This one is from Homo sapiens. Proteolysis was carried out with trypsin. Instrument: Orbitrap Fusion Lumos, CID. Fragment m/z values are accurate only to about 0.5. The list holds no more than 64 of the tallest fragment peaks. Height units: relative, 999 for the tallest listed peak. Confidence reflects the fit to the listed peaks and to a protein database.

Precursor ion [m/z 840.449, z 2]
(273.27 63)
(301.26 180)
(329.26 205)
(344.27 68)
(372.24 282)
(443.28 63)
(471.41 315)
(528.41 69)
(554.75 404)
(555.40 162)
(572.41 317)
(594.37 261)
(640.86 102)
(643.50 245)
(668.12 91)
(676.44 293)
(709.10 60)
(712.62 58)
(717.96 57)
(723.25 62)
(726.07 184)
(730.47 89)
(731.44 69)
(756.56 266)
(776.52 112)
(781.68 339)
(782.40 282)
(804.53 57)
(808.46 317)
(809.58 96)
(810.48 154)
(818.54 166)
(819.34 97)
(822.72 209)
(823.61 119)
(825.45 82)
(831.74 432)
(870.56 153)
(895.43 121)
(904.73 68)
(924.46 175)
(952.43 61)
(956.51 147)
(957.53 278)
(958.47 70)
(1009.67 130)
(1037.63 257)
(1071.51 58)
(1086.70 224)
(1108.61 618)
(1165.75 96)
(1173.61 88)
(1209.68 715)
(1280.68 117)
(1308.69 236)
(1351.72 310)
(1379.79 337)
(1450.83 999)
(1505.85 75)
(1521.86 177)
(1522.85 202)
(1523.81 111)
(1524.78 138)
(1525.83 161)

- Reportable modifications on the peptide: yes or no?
  Yes. Modification list: a TMT 6/10/11-plex tag on the N-terminus.

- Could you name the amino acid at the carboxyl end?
  R (arginine).

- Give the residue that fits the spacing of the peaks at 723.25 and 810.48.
  Gap: 87.23 | Match: serine (S) | Residue mass: 87.03

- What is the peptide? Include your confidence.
  1. (tmt)-AAVTALNSESNFAR (prob. 0.99)

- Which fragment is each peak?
  273.27 (a1), 301.26 (b1), 344.27 (a2), 372.24 (b2), 443.28 (a3), 471.41 (b3), 554.75 (y10^2+), 572.41 (b4), 594.37 (y5), 643.50 (b5), 723.25 (y6), 756.56 (b6), 810.48 (y7), 831.74 (parent-H2O^2+), 870.56 (b7), 924.46 (y8), 957.53 (b8), 958.47 (b8 13C), 1037.63 (y9), 1086.70 (b9), 1108.61 (y10), 1173.61 (b10), 1209.68 (y11), 1308.69 (y12), 1379.79 (y13), 1505.85 (b13)

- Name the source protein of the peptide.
  Citrate synthase, mitochondrial (CS, O75390), residues 170 to 183.

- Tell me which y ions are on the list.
  y5, y6, y7, y8, y9, y10, y11, y12 and y13.